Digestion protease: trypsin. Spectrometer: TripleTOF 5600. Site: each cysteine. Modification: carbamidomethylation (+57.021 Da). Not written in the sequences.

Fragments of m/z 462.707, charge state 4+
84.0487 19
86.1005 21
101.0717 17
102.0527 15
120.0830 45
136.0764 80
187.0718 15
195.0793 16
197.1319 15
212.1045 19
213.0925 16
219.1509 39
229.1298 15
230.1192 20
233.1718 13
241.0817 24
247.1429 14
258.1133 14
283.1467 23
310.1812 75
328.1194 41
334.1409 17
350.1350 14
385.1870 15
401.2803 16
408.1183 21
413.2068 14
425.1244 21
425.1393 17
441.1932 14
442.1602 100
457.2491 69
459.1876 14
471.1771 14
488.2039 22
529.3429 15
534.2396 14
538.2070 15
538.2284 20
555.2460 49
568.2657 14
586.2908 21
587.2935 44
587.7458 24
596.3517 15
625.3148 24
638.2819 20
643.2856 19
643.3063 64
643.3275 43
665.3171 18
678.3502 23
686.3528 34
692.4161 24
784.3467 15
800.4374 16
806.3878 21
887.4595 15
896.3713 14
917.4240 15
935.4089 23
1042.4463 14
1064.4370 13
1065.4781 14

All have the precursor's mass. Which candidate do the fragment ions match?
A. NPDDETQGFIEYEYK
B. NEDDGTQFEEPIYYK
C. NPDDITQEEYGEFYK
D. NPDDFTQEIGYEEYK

Choice C (NPDDITQEEYGEFYK).

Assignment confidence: high, 99%
Annotation: imm Q 101.0717 | imm F 120.0830 | imm Y 136.0764 | int GE 187.0718 | b2-NH3 195.0793 | b2 212.1045 | y3 2+ 229.1298 | y2 310.1812 | int GEF 334.1409 | int EYG 350.1350 | b4-NH3 425.1244 | b4 442.1602 | y3 457.2491 | int TQEE 488.2039 | b5-NH3 538.2070 | b5 555.2460 | y4-H2O 568.2657 | y4 586.2908 | y9-H2O 2+ 587.7458 | y5-H2O 625.3148 | b6-H2O 638.2819 | y5 643.3063 | b7 784.3467 | y6 806.3878 | b8-NH3 896.3713 | y7-H2O 917.4240 | y7 935.4089 | b9 1042.4463 | y8 1064.4370